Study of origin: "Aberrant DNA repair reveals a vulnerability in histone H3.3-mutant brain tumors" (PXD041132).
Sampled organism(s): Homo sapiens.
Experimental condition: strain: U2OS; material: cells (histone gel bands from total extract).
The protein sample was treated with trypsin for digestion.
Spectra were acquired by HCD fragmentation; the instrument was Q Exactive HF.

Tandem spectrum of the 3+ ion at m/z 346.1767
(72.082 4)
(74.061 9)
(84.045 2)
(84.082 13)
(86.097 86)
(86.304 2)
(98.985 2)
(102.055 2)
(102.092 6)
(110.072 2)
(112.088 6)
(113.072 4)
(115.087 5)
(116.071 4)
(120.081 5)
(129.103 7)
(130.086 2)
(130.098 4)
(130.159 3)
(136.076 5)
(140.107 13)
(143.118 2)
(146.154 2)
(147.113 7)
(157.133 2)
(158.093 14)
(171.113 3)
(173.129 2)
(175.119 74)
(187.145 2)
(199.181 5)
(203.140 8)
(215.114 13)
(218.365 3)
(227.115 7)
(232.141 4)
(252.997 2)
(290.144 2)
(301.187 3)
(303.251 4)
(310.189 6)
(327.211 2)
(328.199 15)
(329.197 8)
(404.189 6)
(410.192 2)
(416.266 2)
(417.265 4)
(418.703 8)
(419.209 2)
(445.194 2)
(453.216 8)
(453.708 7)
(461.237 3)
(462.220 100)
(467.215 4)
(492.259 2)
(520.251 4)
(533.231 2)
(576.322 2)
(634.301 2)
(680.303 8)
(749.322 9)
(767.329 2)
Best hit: LSRFENDR, 0.99
Modifications: none; Molecular formula: C43H69N15O15; Theoretical neutral mass: 1035.5098 Da; Matched intensity: 61%; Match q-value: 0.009; From protein: AP-1 complex subunit mu-1 (AP1M1, Q9BXS5); Protein positions: 244-251; Taxon: Homo sapiens; Observed mass: 1035.508 Da; Order not shown by the fragments: none
Annotated peaks:
ion	m/z
y1	175.119
y2	290.144
y3	404.189
y4	533.231
y5	680.303
y6²⁺	418.703
y7²⁺	462.220
y1-NH3	158.093
y6-NH3²⁺	410.192
y7-H2O²⁺	453.216
y7-NH3²⁺	453.708
a2	173.129
internal SRFE	520.251
imm. E-H2O	84.045
imm. L/I	86.097
imm. E	102.055
imm. R-NH3	112.088
imm. F	120.081